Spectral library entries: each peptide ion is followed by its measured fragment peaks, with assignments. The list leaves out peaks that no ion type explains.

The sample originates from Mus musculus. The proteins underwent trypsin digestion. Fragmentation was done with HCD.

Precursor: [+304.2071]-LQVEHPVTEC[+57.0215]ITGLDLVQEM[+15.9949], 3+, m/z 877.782
166.053[493] "y1"; 240.098[64] "QE-H2O internal"; 258.109[117] "QE internal"; 277.085[422] "y2-H2O"; 295.096[179] "y2";
387.187[84] "TGLD internal"; 405.144[350] "y3-H2O"; 406.128[172] "y3-NH3"; 418.299[72] "b1"; 423.154[154] "y3";
456.268[111] "b5 2+"; 546.358[74] "b2"; 554.328[127] "b7 2+"; 604.852[70] "b8 2+"; 645.425[71] "b3";
660.367[68] "b9-H2O 2+"; 669.373[152] "b9 2+"; 749.388[426] "b10 2+"; 774.469[271] "b4"; 805.931[298] "b11 2+";
847.450[171] "b12-H2O 2+"; 856.454[172] "b12 2+"; 875.960[133] "b13-H2O 2+"; 883.532[76] "a5"; 884.965[298] "b13 2+";
911.527[399] "b5"; 941.508[129] "b14 2+"; 999.020[1000] "b15 2+"; 1055.562[217] "b16 2+"; 1105.097[74] "b17 2+";
1107.649[97] "b7"
Confidence: secure, 99%